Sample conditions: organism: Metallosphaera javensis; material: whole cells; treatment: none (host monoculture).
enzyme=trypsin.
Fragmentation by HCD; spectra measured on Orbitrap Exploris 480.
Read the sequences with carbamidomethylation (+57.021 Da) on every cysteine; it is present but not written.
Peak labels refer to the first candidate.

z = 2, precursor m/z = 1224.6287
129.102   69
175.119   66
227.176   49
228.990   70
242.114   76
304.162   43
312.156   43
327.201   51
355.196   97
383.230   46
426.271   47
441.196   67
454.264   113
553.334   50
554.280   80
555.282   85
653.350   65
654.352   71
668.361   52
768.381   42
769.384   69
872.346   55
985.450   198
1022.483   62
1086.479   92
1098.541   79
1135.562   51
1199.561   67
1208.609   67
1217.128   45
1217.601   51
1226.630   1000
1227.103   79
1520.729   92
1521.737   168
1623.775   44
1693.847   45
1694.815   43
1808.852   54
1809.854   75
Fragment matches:
y1 +R 175.119
y2 +E 304.162
b2 +II 227.176
b4-H2O 383.230
Match: IISSIKDATPEDLGYAELVEER, probability 0.60; else something unlisted, probability 0.40
Observed mass: 2447.243 Da